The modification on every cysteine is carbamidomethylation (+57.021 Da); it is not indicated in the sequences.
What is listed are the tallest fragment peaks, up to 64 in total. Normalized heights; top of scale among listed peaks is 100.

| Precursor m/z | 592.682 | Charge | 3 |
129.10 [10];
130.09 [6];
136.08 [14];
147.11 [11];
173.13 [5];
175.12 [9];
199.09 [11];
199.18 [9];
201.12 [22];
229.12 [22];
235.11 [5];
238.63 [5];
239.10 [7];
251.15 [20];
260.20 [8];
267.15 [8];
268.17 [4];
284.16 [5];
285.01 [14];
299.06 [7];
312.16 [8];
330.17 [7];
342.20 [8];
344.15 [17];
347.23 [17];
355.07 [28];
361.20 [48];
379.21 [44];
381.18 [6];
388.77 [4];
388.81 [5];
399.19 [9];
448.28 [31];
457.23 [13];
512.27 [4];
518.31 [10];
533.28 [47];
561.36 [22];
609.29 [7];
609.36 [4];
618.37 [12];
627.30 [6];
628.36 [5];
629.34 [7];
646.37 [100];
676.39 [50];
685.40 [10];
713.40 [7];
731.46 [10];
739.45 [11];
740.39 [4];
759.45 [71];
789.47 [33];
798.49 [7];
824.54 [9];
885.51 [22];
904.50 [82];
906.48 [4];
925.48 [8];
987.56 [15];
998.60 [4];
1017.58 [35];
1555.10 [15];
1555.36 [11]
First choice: HLQPGLLLDLDITSIK
Confidence in the match: toss-up
Other candidates: HLQPGLLLDIDITSIK, toss-up
These differ only by I and L, which have the same mass.
Precursor neutral mass: 1775.024 Da
Peak assignments, taking the likeliest candidate:
ion	m/z
y1-18	129.10
y1-17	130.09
y1	147.11
internal SI-28	173.13
internal SI	201.12
internal LD	229.12
b4(2+)	238.63
b2	251.15
y2	260.20
b5(2+)	267.15
internal PGL	268.17
internal DIT-18	312.16
internal DIT	330.17
internal LLD	342.20
internal DLD	344.15
y3	347.23
b3-18	361.20
b3	379.21
y4	448.28
internal LDLD	457.23
b5	533.28
y5	561.36
internal PGLLLD	609.36
a6	618.37
b6-18	628.36
b6-17	629.34
b6	646.37
y6	676.39
a7	731.46
b7	759.45
y7	789.47
y8	904.50
b9	987.56
y9	1017.58

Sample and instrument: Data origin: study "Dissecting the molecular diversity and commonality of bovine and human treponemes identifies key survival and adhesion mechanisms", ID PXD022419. Enzyme: trypsin. For these measurements the instrument was Q Exactive.